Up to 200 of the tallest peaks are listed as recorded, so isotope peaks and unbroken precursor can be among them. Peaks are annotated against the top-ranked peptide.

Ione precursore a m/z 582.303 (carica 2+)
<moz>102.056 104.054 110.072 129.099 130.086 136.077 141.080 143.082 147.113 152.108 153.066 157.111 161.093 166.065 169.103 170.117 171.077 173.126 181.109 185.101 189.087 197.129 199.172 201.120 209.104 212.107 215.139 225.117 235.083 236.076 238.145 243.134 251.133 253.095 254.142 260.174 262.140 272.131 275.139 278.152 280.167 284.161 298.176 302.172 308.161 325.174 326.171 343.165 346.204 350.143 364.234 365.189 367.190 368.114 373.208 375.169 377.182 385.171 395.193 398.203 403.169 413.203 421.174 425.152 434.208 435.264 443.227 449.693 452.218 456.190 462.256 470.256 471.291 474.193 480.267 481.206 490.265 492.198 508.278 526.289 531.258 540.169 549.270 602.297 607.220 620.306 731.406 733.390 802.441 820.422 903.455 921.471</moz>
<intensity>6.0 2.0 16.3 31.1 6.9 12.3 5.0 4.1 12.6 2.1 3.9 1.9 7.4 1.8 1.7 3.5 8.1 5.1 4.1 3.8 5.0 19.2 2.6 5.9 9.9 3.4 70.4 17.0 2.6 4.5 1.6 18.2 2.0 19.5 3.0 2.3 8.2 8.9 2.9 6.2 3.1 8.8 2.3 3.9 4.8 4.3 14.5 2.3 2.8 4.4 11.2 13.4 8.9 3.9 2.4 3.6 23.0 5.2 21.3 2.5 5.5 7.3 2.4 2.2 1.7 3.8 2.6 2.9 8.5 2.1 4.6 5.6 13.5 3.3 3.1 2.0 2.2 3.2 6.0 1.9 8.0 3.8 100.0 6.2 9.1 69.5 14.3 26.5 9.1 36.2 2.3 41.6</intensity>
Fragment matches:
147.113 → y1
278.152 → y2
365.189 → y3
452.218 → y4
549.270 → y5
275.139 → y5++
620.306 → y6
733.390 → y7
820.422 → y8
921.471 → y9
243.134 → b2
130.086 → y1-NH3
434.208 → y4-H2O
531.258 → y5-H2O
602.297 → y6-H2O
903.455 → y9-H2O
326.171 → b3-H2O
413.203 → b4-H2O
526.289 → b5-H2O
102.056 → a1
215.139 → a2
161.093 → internal-TS-CO
171.077 → internal-TS-H2O
189.087 → internal-TS
284.161 → internal-LTS-H2O
302.172 → internal-LTS
373.208 → internal-TSLA
104.054 → M immonium
Peptide: ELTSLAPSSMK
How sure: almost certain
Runners-up: n/a
PTMs: none
Molecular formula: C49H86N12O18S
Theoretical neutral mass: 1162.5904 Da
Matched intensity: 55%
Neutral mass: 1162.591 Da
Stretches of unproven order: E1-L2

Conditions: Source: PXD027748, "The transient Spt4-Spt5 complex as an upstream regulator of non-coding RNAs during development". The analysed material came from Paramecium tetraurelia. The study examines the role of the Spt4-Spt5 elongation complex in germline non-coding transcription during meiosis in Paramecium tetraurelia. Cells expressing 3xFLAG-tagged Spt4mB or Spt5m, and control cells, were harvested at the start of the sexual cycle, and anti-FLAG pull-downs were analysed by mass spectrometry to identify interacting proteins. Sample details: material: whole-cell extract; time: beginning of sexual cycle (meiosis); medium: WGP medium, then starved; extract: anti-FLAG immunoprecipitate. For digestion, trypsin was used. Data acquired on Q Exactive.